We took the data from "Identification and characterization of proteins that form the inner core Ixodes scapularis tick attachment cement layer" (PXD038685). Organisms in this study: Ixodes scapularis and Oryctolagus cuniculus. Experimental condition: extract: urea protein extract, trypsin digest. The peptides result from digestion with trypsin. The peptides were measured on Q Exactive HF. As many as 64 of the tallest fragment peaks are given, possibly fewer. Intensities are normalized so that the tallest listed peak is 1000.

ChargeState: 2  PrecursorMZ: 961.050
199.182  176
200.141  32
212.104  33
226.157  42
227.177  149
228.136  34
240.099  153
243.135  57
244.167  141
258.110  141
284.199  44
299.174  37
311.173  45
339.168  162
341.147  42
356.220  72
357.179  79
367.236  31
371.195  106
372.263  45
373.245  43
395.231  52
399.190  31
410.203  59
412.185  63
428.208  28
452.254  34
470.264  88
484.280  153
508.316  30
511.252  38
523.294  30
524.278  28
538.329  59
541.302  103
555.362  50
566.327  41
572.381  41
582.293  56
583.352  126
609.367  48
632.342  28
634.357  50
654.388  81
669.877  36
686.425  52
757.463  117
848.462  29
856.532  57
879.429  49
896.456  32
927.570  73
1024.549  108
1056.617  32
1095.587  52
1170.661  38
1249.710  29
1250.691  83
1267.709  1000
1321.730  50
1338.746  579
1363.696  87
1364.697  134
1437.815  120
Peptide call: LIEQVAPNEAVANSLKPK
Match confidence: 99%
Also possible: none close
Modifications: none
Chemical formula: C85H145N23O27
Calculated monoisotopic mass: 1920.0680 Da
Bonds covered: 14 of 17
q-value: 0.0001
Residues whose order the peaks leave open: S14-L15, P17-K18
Peaks accounted for:
a2: 199.182
int(QV-CO): 200.141
int(PN): 212.104
y2-H2O: 226.157
b2: 227.177
int(QV): 228.136
int(EQ-H2O): 240.099
int(IE): 243.135
y2: 244.167
int(EQ): 258.110
int(QVA): 299.174
int(EQV-H2O): 339.168
int(PNE): 341.147
b3: 356.220
int(EQV): 357.179
int(IEQ): 371.195
y3: 372.263
int(APNE): 412.185
int(IEQV): 470.264
b4: 484.280
int(PNEAV): 511.252
b5-NH3: 566.327
y5: 572.381
int(PNEAVA): 582.293
b5: 583.352
y12++: 634.357
b6: 654.388
y13++: 669.877
y6: 686.425
y7: 757.463
b8-NH3: 848.462
y8: 856.532
y9: 927.570
y10: 1056.617
y11: 1170.661
y12-H2O: 1249.710
y12-NH3: 1250.691
y12: 1267.709
y13-NH3: 1321.730
y13: 1338.746
y14: 1437.815